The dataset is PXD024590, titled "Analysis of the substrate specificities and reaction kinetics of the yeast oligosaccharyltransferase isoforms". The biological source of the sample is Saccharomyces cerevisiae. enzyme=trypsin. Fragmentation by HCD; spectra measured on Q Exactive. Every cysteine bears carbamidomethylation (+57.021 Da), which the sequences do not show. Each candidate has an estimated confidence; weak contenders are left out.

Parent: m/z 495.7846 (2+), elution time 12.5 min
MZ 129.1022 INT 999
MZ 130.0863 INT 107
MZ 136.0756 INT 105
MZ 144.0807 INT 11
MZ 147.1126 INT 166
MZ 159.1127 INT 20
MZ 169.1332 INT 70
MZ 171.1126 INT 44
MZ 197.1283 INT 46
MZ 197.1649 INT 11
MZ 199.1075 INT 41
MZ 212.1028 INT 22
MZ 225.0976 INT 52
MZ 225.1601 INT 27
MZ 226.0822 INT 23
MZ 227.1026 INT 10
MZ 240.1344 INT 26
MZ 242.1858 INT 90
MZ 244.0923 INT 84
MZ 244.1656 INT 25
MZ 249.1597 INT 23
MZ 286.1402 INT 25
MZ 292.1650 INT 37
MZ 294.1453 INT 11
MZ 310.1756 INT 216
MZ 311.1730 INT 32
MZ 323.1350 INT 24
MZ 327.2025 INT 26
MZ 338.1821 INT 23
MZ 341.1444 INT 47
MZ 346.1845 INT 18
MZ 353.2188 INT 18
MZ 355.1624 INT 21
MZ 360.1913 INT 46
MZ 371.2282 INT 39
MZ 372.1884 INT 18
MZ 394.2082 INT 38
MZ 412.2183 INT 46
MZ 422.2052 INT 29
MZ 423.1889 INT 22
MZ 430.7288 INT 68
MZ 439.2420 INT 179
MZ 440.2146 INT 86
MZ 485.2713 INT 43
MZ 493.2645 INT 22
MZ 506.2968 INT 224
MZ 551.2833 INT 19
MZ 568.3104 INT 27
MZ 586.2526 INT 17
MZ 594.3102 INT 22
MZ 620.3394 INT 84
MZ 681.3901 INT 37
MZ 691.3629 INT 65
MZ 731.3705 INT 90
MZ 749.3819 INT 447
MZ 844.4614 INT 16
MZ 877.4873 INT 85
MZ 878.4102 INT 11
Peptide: LKENPVYK (confident)
PTMs: none; Formula: C46H75N11O13; Monoisotopic mass: 989.5546 Da; Precursor mass error: +0.1 ppm; Matched intensity: 82%; Bonds covered: 6 of 7; Source protein: Nucleoporin NUP100/NSP100 (NUP100, Q02629); Species: Saccharomyces cerevisiae; Neutral mass: 989.555 Da; Order taken from the database: P5-V6
Peaks accounted for: 129.1022 = y1-H2O; 130.0863 = y1-NH3; 136.0756 = imm. Y; 147.1126 = y1; 169.1332 = PV-CO internal; 197.1283 = PV internal; 212.1028 = NP internal; 225.1601 = b2-NH3; 226.0822 = EN-H2O internal; 242.1858 = b2; 244.0923 = EN internal; 292.1650 = y2-H2O; 310.1756 = y2; 311.1730 = NPV internal; 323.1350 = ENP-H2O internal; 341.1444 = ENP internal; 353.2188 = b3-H2O; 360.1913 = PVY internal; 371.2282 = b3; 372.1884 = KEN internal; 430.7288 = y7-NH3 2+; 439.2420 = y7 2+; 440.2146 = ENPV internal; 485.2713 = b4; 506.2968 = y4; 620.3394 = y5; 681.3901 = b6; 731.3705 = y6-H2O; 749.3819 = y6; 844.4614 = b7